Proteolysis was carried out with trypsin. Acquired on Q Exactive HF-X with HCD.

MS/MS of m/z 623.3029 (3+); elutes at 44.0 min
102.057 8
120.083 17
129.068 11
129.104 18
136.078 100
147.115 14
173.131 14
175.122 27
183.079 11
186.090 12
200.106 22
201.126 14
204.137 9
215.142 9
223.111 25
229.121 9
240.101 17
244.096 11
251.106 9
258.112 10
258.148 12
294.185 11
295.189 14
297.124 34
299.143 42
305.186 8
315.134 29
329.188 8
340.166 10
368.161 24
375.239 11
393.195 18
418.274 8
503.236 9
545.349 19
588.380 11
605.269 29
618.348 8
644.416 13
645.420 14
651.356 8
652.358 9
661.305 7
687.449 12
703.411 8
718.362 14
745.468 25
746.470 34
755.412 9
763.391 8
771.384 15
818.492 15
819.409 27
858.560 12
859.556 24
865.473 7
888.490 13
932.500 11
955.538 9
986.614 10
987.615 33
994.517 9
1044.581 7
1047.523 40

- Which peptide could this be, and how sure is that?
  YYDNEDLSLHAEITGK - confident, 99%

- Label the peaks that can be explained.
  - 102.057: E immonium
- 129.104: y1-H2O
- 136.078: Y immonium
- 147.115: y1
- 201.126: y4-NH3²⁺
- 204.137: y2
- 299.143: a2
- 305.186: y3
- 418.274: y4
- 618.348: y6
- 661.305: b11²⁺
- 755.412: y7
- 771.384: y14²⁺
- 955.538: y9